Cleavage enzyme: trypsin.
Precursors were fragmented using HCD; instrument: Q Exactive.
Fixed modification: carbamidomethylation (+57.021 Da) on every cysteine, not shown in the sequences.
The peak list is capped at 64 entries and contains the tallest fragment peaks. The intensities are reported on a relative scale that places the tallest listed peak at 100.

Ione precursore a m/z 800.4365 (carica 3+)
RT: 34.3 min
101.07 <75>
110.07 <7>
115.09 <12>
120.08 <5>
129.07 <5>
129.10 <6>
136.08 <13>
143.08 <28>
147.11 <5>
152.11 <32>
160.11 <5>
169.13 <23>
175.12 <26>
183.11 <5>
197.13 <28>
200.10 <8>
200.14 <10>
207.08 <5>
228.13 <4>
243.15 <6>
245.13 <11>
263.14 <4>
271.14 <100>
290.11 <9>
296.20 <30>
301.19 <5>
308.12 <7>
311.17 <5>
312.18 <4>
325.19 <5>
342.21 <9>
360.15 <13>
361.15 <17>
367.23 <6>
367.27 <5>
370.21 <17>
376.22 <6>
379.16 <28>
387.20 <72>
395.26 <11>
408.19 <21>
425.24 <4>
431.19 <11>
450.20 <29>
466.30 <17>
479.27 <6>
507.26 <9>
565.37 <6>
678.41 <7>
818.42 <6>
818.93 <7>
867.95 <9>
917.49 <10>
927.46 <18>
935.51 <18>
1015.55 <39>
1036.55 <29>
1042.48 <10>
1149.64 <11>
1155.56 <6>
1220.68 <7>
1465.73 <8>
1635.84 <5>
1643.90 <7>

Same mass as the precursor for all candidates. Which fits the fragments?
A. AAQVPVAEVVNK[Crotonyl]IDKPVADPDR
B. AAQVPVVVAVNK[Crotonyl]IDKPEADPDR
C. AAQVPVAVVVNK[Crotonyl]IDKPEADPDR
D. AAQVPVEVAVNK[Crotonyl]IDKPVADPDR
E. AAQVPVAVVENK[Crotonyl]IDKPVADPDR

B, sequence AAQVPVVVAVNK[Crotonyl]IDKPEADPDR. Tally of matched b and y ions: 7 for A, 14 for B, 11 for C, 7 for D and 7 for E.

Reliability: confident
Interpreted peaks:
271.14  b_3
101.07  imm. Q
387.20  y_3
1015.55  y_18++
296.20  int. VPV
143.08  b_2
175.12  y_1
927.46  y_8
466.30  int. PVVVA
370.21  b_4
115.09  a_2
395.26  int. VPVV
917.49  y_16++
1042.48  y_9
342.21  a_4
867.95  y_15++
1465.73  y_12
818.93  y_14++ 13C
565.37  int. PVVVAV
1155.56  y_10
243.15  a_3
818.42  y_14++
1635.84  y_14
325.19  int. QVP
425.24  int. K[Crotonyl]ID